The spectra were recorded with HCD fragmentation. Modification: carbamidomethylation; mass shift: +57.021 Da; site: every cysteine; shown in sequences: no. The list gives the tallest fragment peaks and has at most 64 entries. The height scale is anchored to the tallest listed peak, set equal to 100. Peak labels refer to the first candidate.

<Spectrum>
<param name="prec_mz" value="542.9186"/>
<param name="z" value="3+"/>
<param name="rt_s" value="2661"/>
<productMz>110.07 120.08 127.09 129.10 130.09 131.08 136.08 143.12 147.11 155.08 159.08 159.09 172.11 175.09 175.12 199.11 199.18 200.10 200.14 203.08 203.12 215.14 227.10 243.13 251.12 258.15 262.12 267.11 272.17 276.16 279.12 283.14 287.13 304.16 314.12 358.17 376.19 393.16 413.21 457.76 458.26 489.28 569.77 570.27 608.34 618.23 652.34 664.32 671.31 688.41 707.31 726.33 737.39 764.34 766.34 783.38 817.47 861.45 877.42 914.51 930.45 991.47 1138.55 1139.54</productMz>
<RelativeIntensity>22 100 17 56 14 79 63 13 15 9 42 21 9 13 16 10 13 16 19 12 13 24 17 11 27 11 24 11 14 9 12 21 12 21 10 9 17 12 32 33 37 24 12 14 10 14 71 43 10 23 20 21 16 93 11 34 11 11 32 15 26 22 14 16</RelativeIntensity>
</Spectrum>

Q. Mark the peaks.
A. 147.11 y1, 276.16 y2, 413.21 y3, 707.31 y5, 764.34 y6, 877.42 y7, 991.47 y8, 569.77 y9 2+, 159.08 b2, 287.13 b3, 358.17 b4, 129.10 y1-H2O, 130.09 y1-NH3, 258.15 y2-H2O, 726.33 y12-NH3 2+, 131.08 a2, 172.11 int AQ-CO, 175.09 int AM-CO, 200.10 int AQ, 203.08 int AM, 251.12 int MF-CO, 262.12 int FN, 267.11 int HE, 279.12 int MF, 393.16 int MFN, 110.07 imm. H, 120.08 imm. F, 136.08 imm. Y, 570.27 y9 2+ isotope

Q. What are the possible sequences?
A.
1. SAQAMFNLGYMHEK (confidence 0.99)

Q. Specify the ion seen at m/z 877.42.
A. The peak at m/z 877.42 is assigned to y7, which represents the last 7 residues (LGYMHEK), charge 1+.

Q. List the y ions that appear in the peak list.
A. y1, y2, y3, y5, y6, y7, y8 and y9.